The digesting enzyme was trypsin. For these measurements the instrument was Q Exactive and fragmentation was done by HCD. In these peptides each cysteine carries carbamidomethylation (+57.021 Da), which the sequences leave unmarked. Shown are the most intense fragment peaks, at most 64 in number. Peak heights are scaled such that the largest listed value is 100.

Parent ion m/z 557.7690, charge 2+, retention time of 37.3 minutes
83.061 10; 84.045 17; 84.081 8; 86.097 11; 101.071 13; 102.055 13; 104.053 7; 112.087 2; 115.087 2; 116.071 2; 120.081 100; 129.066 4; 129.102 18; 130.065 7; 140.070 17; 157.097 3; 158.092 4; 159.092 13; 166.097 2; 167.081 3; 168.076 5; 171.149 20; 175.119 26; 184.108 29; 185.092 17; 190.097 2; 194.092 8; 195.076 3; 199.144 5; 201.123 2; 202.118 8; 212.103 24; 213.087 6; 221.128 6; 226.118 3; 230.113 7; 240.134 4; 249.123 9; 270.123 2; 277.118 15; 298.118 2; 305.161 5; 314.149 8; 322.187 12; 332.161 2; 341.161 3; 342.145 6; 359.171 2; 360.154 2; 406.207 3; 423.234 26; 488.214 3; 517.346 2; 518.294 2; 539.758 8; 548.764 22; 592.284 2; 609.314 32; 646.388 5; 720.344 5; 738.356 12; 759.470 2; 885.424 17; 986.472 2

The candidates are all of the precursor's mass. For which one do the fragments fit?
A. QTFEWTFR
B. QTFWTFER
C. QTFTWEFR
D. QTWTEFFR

Choice A, QTFEWTFR. Matched b and y fragment ions: 9 for A, 5 for B, 6 for C and 5 for D.

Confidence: 0.99
Fragment annotation:
84.05: immonium E-H2O
101.07: a1
102.06: immonium E
112.09: immonium R-NH3
120.08: immonium F
158.09: y1-NH3
159.09: immonium W
175.12: y1
202.12: a2
212.10: b2-H2O
213.09: b2-NH3
221.13: int TF-CO
230.11: b2
249.12: int TF
277.12: int FE
305.16: y4 2+
322.19: y2
359.17: b3-H2O
360.15: b3-NH3
406.21: y3-NH3
423.23: y3
488.21: b4-H2O
548.76: precursor-H2O 2+
592.28: y4-NH3
609.31: y4
720.34: y5-H2O
738.36: y5
885.42: y6
986.47: y7